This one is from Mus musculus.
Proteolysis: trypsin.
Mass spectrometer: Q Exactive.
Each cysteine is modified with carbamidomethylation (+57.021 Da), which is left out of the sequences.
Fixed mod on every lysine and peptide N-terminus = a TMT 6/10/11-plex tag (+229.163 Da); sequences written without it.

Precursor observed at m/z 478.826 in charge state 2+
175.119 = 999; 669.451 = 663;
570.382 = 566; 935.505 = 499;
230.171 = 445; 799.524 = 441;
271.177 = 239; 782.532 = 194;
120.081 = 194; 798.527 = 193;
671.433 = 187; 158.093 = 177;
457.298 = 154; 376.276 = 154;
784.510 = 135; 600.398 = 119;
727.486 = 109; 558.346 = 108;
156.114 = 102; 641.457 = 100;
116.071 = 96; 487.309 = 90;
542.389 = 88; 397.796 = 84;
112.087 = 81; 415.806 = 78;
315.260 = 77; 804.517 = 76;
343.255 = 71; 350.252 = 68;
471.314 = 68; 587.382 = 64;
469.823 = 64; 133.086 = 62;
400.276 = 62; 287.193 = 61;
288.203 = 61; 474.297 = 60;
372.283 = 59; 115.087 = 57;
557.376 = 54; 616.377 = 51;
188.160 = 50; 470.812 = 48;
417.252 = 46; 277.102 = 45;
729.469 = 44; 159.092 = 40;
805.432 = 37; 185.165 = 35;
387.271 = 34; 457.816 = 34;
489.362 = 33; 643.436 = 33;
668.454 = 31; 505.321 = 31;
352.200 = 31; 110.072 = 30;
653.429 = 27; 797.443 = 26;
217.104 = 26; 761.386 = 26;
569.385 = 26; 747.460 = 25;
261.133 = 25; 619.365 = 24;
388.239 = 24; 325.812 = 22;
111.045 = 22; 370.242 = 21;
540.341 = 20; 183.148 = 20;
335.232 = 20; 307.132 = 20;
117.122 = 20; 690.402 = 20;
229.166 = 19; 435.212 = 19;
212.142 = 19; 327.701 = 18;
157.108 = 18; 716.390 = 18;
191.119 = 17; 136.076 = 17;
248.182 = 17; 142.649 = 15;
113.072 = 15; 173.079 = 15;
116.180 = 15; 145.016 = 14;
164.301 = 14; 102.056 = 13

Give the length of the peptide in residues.
A total of 7 residues.

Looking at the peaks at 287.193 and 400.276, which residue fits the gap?
Here the gap is 113.083, a match for leucine or isoleucine (L/I) with its residue mass of 113.084.

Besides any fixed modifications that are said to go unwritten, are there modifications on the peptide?
No, nothing to report.

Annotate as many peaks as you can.
175.119 → y1 +R
288.203 → y2 +I
387.271 → y3 +V
557.376 → y5 +GL
287.193 → b1 +G
400.276 → b2 +L
457.298 → b3 +G
570.382 → b4 +L
669.451 → b5 +V
782.532 → b6 +I
157.108 → y1-H2O
158.093 → y1-NH3
271.177 → y2-NH3
370.242 → y3-NH3
653.429 → y6-NH3
372.283 → a2
542.389 → a4
641.457 → a5
469.823 → prec-H2O(2+)
112.087 → imm(R-NH3)
230.171 → intact tag

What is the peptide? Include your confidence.
GLGLVIR (confidence 85%) or none of these (confidence 15%)